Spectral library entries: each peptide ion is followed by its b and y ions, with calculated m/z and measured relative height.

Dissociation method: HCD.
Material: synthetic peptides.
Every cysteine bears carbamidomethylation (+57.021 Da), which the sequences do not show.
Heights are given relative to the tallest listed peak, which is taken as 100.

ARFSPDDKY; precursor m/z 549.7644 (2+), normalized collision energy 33
182.081 8 y1
228.146 7 b2
310.176 11 y2
337.666 2 b6^2
375.214 3 b3
425.203 9 y3
459.227 3 b8^2
462.246 36 b4
637.283 3 y5
674.326 72 b6
789.353 100 b7
917.448 11 b8

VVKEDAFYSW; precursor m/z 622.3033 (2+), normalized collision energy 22
199.144 18 b2
205.097 76 y1
292.129 100 y2
327.239 2 b3
455.193 20 y3
456.282 2 b4
476.742 5 b8^2
520.258 10 b9^2
571.309 5 b5
602.261 6 y4
642.346 12 b6
673.298 2 y5
789.414 33 b7
917.368 3 y7
952.477 59 b8
1039.510 55 b9
1045.463 34 y8
1144.531 4 y9

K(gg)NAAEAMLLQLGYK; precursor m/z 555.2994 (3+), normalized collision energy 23
147.113 7 y1
250.135 1 b4^2
304.674 2 y5^2
310.176 12 y2
314.656 3 b5^2
350.175 14 b6^2
357.188 1 b2
361.216 15 y6^2
367.198 18 y3
415.695 19 b7^2
417.758 26 y7^2
428.225 3 b3
472.237 32 b8^2
480.282 20 y4
483.278 14 y8^2
499.262 5 b4
518.797 3 y9^2
528.779 12 b9^2
592.808 8 b10^2
608.340 50 y5
628.305 20 b5
649.350 5 b11^2
677.861 6 b12^2
699.342 69 b6
721.424 100 y6
759.393 2 b13^2
830.383 77 b7
834.508 58 y7
943.467 29 b8
965.549 12 y8
1036.586 4 y9
1056.551 4 b9
1184.609 2 b10

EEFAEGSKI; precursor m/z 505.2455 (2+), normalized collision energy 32
132.102 14 y1
259.092 55 b2
260.197 46 y2
302.669 2 y6^2
347.229 20 y3
376.203 8 y7^2
404.250 93 y4
406.161 7 b3
533.293 78 y5
604.330 100 y6
751.398 78 y7
880.441 8 y8

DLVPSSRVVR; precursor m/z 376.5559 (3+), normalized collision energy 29
175.119 10 y1
229.118 19 b2
308.698 1 y5^2
352.214 5 y6^2
373.256 2 y3
400.741 100 y7^2
450.275 41 y8^2
703.421 1 y6

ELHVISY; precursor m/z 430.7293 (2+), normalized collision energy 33
182.081 95 y1
269.113 38 y2
380.193 100 b3
479.261 54 b4
592.345 12 b5
618.325 1 y5
679.377 5 b6